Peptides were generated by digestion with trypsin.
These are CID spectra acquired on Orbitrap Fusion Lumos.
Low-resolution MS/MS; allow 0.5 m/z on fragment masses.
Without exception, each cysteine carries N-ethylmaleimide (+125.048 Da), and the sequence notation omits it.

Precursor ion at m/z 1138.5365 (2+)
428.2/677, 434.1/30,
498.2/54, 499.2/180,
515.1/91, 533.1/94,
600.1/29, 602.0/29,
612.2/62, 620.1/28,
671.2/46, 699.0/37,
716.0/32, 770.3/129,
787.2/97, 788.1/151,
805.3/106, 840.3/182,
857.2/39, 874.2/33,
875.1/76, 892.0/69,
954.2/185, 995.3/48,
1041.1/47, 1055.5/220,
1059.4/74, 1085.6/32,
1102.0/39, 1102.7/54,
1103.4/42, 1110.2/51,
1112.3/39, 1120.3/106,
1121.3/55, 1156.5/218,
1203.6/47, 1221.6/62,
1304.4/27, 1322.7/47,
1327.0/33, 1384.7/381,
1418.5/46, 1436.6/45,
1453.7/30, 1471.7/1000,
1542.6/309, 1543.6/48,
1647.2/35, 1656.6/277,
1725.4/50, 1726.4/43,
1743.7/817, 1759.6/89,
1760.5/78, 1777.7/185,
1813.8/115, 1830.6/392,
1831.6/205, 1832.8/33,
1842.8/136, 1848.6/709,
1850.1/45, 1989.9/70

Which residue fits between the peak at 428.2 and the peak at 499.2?
A difference of 71.0 is observed; it matches alanine (A), residue mass 71.0.

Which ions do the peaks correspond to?
y12 1471.7
y15 1743.7
b16 1848.6
y4 428.2
b16-H2O 1830.6
y11 1384.7
y13 1542.6
y14 1656.6
y9 1055.5
y10 1156.5
b16-H2O 13C 1831.6
y8 954.2
b15 1777.7
y7 840.3
y5 499.2
b8-NH3 788.1
y16 1842.8
b10 1120.3
b8 805.3
b8-H2O 787.2
b5 533.1
b5-H2O 515.1
b15-H2O 1759.6
y18^2+ 1059.4
y17 1989.9
y6 612.2
b11 1221.6
b10 13C 1121.3
y19^2+ 1110.2
y13 13C 1543.6
y17^2+ 995.3
b13-H2O 1418.5
b13 1436.6
b10-NH3 1103.4
b9-H2O 874.2
b4 434.1
b6 620.1
b12-H2O 1304.4

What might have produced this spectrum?
GTQFVSNASCTTNCLAPIAK (confidence 99%)

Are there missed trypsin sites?
No site was missed.

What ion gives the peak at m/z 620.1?
m/z 620.1, ion b6, the first 6 residues (GTQFVS), charge 1+.